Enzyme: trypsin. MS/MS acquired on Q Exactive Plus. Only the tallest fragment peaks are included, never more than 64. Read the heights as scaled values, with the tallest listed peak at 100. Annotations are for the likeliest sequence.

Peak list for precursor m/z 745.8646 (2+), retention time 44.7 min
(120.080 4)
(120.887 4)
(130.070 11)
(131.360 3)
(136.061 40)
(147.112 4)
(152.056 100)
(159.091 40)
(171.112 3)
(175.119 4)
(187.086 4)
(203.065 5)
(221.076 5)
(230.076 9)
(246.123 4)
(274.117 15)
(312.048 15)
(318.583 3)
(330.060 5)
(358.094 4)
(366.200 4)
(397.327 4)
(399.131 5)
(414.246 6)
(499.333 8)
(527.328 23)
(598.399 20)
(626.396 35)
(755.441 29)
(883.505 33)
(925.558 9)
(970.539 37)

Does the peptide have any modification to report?
No, there is none to report.

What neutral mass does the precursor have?
Evaluating 2 × (m/z − 1.00728) gives 1489.715 Da.

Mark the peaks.
imm W	159.091
y2-H2O	203.065
y2	221.076
int(ND)	230.076
int(SW-CO)	246.123
int(SW)	274.117
b4	414.246
a5	499.333
b5	527.328
a6	598.399
b6	626.396
b7	755.441
b8	883.505
b9	970.539

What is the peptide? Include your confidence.
RVSAIVEQSWNDS
P(correct): 99%

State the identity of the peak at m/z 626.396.
That peak, m/z 626.396, is b6: the first 6 residues (RVSAIV), charge 1+.

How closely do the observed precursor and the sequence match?
-1.0 ppm, based on a calculated m/z of 745.8653.

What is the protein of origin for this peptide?
Ubiquitin-conjugating enzyme E2 B (UBE2B, P63146), residues 140 to 152.

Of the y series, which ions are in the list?
y2.